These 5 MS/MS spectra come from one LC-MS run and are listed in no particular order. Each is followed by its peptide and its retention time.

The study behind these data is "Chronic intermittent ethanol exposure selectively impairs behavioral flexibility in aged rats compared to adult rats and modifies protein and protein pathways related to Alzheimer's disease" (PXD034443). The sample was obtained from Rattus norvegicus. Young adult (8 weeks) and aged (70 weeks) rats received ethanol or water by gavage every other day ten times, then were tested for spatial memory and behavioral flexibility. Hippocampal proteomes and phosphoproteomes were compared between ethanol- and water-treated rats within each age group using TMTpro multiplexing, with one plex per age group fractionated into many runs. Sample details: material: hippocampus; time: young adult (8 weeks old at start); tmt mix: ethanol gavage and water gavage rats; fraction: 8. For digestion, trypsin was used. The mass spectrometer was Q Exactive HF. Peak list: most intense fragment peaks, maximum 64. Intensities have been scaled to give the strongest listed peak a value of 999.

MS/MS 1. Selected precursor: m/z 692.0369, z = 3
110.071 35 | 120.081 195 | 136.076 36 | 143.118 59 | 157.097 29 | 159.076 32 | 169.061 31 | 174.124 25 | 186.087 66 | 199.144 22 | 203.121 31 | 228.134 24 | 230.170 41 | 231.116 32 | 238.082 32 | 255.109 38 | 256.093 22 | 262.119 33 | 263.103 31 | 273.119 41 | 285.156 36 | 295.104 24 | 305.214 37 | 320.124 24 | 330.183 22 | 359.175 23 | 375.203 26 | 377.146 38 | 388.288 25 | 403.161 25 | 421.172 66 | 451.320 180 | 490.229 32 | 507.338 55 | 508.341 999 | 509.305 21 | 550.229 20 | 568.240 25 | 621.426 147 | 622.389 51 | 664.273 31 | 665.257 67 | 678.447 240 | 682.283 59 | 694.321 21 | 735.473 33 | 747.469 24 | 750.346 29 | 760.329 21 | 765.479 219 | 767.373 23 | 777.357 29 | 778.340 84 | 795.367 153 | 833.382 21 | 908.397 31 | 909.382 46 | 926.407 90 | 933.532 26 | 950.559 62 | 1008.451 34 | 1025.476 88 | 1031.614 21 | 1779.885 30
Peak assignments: 120.081 is Imm-F; 157.097 is int. VG; 159.076 is b2; 186.087 is int. GQ; 199.144 is int. VV; 203.121 is int. MV-CO; 228.134 is int. NI; 231.116 is int. MV; 255.109 is int. GQS-H2O; 262.119 is int. FN; 263.103 is int. FD; 273.119 is int. GQS; 285.156 is int. VGQ; 305.214 is cleaved tag; 320.124 is int. GFD; 330.183 is int. MVV; 359.175 is int. NIM; 375.203 is int. FNI; 377.146 is int. DFN; 403.161 is b4-H2O; 421.172 is b4; 451.320 is y1; 490.229 is int. DFNI; 508.341 is y2; 550.229 is b5-H2O; 568.240 is b5; 621.426 is y3; 664.273 is b6-H2O; 665.257 is b6-NH3; 678.447 is y4; 682.283 is b6; 747.469 is y5-H2O; 765.479 is y5; 767.373 is a7; 777.357 is b7-H2O; 778.340 is b7-NH3; 795.367 is b7; 908.397 is b8-H2O; 909.382 is b8-NH3; 926.407 is b8; 933.532 is y7-NH3; 950.559 is y7; 1008.451 is b9-NH3; 1025.476 is b9; 1031.614 is y8-H2O
Ranked matches:
1. TGFDFNIMVVGQSGLGK(+304.21)	secure, 99%
RT (min): 102.1

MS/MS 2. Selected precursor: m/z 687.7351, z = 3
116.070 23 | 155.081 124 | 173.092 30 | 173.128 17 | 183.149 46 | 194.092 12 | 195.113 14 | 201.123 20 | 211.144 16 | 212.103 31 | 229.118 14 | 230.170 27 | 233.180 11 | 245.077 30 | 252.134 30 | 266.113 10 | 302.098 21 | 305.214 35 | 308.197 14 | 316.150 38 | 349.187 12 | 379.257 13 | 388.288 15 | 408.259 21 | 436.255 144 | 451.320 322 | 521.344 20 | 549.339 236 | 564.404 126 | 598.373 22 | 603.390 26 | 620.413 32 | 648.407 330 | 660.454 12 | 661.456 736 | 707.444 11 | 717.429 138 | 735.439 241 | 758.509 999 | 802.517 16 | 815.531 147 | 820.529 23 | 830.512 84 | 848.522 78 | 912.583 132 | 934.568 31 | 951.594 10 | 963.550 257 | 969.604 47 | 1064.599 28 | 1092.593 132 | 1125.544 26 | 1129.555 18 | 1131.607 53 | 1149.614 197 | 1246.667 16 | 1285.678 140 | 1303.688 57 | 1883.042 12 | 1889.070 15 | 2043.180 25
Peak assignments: 155.081 is int. GP; 173.128 is int. SL-CO; 183.149 is int. PI-CO; 195.113 is int. PP; 201.123 is int. SL; 211.144 is int. PI; 212.103 is int. GPG; 229.118 is int. LD; 245.077 is int. DE; 252.134 is int. PGP; 302.098 is int. DEG; 305.214 is cleaved tag; 308.197 is int. PPI; 316.150 is int. SLD; 349.187 is int. PGPP; 408.259 is a1; 436.255 is b1; 451.320 is y1; 521.344 is a2; 549.339 is b2; 564.404 is y2; 620.413 is a3; 648.407 is b3; 661.456 is y3; 707.444 is a4; 717.429 is b4-H2O; 735.439 is b4; 758.509 is y4; 815.531 is y5; 820.529 is a5; 830.512 is b5-H2O; 848.522 is b5; 912.583 is y6; 963.550 is b6; 969.604 is y7; 1064.599 is a7; 1092.593 is b7; 1131.607 is b8-H2O; 1149.614 is b8; 1246.667 is b9; 1285.678 is b10-H2O; 1303.688 is b10
Ranked matches:
1. (+304.21)-MLVSLDEGPGPPIK(+304.21)	secure, 99%
RT (min): 95.1

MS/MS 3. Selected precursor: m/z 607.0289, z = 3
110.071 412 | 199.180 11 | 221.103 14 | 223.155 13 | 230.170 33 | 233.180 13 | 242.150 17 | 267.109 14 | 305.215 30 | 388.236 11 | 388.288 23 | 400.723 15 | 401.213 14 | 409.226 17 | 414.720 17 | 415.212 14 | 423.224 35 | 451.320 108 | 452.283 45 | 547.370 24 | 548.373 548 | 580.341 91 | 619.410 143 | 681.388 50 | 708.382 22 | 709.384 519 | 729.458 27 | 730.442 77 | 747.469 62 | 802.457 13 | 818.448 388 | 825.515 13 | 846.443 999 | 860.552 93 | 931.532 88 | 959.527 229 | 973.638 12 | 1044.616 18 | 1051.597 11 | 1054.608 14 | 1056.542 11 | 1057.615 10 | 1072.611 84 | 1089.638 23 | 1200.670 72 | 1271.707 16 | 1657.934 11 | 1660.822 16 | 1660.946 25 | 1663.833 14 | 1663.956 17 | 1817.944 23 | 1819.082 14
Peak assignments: 110.071 is Imm-H; 242.150 is int. IQ; 267.109 is int. EH; 305.215 is cleaved tag; 414.720 is b4-H2O++; 415.212 is b4-NH3++; 451.320 is y1; 452.283 is b1; 548.373 is y2; 580.341 is b2; 619.410 is y3; 681.388 is a3; 709.384 is b3; 729.458 is y4-H2O; 730.442 is y4-NH3; 747.469 is y4; 818.448 is a4; 846.443 is b4; 860.552 is y5; 931.532 is a5; 959.527 is b5; 973.638 is y6; 1044.616 is a6; 1054.608 is b6-H2O; 1072.611 is b6; 1200.670 is b7; 1271.707 is b8; 1819.082 is parent
Ranked matches:
1. (+304.21)-FQEHIIQAPK(+304.21)	secure, 99%
RT (min): 62.6

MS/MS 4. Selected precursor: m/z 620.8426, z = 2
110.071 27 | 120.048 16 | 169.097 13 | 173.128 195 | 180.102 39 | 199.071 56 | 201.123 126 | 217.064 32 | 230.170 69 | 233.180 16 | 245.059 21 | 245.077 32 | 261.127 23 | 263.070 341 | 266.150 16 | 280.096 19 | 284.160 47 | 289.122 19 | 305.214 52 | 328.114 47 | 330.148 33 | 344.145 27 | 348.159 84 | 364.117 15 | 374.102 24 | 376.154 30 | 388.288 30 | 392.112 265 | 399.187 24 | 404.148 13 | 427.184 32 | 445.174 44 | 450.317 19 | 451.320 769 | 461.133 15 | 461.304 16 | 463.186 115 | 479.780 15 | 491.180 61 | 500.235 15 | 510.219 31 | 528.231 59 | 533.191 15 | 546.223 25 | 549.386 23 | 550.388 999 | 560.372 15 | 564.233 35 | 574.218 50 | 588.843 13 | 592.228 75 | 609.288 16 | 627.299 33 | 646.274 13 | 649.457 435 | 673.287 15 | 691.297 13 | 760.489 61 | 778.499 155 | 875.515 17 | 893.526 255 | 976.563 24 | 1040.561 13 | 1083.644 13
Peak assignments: 173.128 is a2; 201.123 is b2; 245.077 is int. DE; 261.127 is int. LM(+15.99); 263.070 is int. M(+15.99)D; 284.160 is b3-CH4SO; 305.214 is cleaved tag; 330.148 is b3-H2O; 344.145 is int. DEV; 348.159 is b3; 374.102 is int. M(+15.99)DE-H2O; 376.154 is int. LM(+15.99)D; 392.112 is int. M(+15.99)DE; 399.187 is b4-CH4SO; 445.174 is b4-H2O; 451.320 is y1; 463.186 is b4; 491.180 is int. M(+15.99)DEV; 528.231 is b5-CH4SO; 550.388 is y2; 564.233 is a5; 574.218 is b5-H2O; 588.843 is parent-CH4SO++; 592.228 is b5; 627.299 is b6-CH4SO; 649.457 is y3; 673.287 is b6-H2O; 691.297 is b6; 760.489 is y4-H2O; 778.499 is y4; 875.515 is y5-H2O; 893.526 is y5; 976.563 is y6-CH4SO; 1040.561 is y6
Ranked matches:
1. SLM(+15.99)DEVVK(+304.21)	secure, 99%
RT (min): 49.5

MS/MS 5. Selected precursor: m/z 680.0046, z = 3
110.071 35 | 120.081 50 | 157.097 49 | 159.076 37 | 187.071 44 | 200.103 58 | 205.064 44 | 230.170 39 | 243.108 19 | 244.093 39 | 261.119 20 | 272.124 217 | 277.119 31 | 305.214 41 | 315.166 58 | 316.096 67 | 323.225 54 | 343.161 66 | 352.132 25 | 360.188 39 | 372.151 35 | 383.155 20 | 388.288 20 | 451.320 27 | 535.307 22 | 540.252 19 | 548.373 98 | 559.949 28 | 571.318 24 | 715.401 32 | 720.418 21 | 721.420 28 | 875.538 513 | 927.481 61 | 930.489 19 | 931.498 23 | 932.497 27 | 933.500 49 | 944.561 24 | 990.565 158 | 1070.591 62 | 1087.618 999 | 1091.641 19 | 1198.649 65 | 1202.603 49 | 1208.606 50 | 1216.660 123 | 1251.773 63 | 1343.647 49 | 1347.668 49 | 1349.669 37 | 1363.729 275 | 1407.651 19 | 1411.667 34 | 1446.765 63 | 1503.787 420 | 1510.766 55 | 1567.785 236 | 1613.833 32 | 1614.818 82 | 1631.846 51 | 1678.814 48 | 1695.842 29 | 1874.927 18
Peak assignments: 120.081 is Imm-F; 157.097 is b2; 159.076 is int. DA-CO; 187.071 is int. DA; 200.103 is int. AQ; 205.064 is int. GM(+15.99); 244.093 is int. GDA; 272.124 is b3; 277.119 is int. FE; 305.214 is cleaved tag; 315.166 is a4; 343.161 is b4; 352.132 is int. GM(+15.99)F; 372.151 is int. GDAQ; 451.320 is y1; 535.307 is y8-H2O++; 540.252 is int. PDGGGR; 548.373 is y2; 875.538 is y6; 990.565 is y7; 1070.591 is y8-NH3; 1087.618 is y8; 1198.649 is y9-H2O; 1216.660 is y9; 1363.729 is y10; 1446.765 is y11-CH4SO; 1503.787 is y12-CH4SO; 1510.766 is y11; 1567.785 is y12; 1631.846 is y13-CH4SO; 1678.814 is y13-NH3; 1695.842 is y13; 1874.927 is y16-CH4SO
Ranked matches:
1. VGDAQGM(+15.99)FEPDGGGRPK(+304.21)	secure, 99%
RT (min): 37.7